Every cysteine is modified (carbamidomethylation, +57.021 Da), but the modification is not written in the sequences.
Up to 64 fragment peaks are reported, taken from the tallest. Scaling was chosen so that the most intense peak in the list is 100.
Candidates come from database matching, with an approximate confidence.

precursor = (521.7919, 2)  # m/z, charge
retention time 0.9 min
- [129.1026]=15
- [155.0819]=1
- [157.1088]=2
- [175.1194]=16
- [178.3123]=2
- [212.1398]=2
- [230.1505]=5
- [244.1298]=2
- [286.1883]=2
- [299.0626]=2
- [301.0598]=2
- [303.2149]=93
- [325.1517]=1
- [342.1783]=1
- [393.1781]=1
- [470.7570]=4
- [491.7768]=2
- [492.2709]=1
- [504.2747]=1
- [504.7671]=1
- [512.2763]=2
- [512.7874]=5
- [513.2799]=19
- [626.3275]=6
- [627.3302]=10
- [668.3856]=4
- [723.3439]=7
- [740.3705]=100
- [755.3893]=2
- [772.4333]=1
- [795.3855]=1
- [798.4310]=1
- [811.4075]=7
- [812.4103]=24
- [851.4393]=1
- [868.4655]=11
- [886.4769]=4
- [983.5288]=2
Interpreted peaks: y(1)+ (175.1194); y(2)+ (303.2149); y(7)+ (772.4333); y(8)+ (886.4769); b(7)+ (740.3705); b(8)+ (868.4655); y(1)-H2O+ (157.1088); y(2)-NH3+ (286.1883); b(7)-NH3+ (723.3439); b(8)-NH3+ (851.4393); precursor-H2O++ (512.7874); precursor-NH3++ (513.2799); internal GP (155.0819); internal DK (244.1298)
First choice: RNLSGPDKR 99%
Mods: none
Elemental formula: C42H75N17O14
Precursor error: +1.3 ppm
Intensity explained: 73%
Backbone bonds with an ion: 4 of 8
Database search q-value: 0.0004
From protein: Vasorin (VASN, Q6EMK4)
Taxon: Homo sapiens
Neutral mass: 1041.569 Da

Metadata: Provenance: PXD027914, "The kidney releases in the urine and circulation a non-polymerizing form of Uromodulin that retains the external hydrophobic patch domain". The sample originates from Homo sapiens. The protease here was chymotrypsin. Fragmentation: HCD.